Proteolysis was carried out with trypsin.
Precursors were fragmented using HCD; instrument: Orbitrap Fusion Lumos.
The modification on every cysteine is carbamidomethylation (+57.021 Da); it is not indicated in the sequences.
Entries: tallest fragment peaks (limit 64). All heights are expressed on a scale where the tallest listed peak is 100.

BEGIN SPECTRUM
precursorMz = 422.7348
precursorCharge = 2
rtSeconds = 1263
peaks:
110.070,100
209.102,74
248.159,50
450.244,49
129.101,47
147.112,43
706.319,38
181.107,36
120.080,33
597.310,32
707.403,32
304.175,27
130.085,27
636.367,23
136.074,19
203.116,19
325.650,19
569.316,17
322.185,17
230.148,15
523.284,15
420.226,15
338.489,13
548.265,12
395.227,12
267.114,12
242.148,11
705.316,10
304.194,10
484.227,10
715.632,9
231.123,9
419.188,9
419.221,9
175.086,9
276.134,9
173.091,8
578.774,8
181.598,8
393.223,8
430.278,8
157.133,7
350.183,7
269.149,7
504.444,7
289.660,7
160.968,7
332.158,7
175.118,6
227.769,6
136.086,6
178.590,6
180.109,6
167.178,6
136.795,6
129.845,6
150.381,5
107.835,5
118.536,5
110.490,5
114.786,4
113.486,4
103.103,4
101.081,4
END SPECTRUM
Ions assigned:
* 110.070 = imm H
* 120.080 = imm F
* 129.101 = y1-18
* 130.085 = y1-17
* 147.112 = y1
* 181.107 = a2
* 209.102 = b2
* 230.148 = y2-18
* 242.148 = internal LAG
* 248.159 = y2
* 276.134 = internal AGF
* 304.175 = b3-18
* 322.185 = b3
* 393.223 = b4
* 395.227 = y3
* 450.244 = b5
* 523.284 = y5
* 569.316 = a6
* 597.310 = b6
* 636.367 = y6
* 707.403 = y7
Sequence: HALAGFTK
Confidence: 99%
PTMs: none | Molecular formula: C39H61N11O10 | Monoisotopic mass: 843.4603 Da | Bond coverage: 7 of 7 | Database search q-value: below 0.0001 | Precursor neutral mass: 843.455 Da | Order taken from the database: none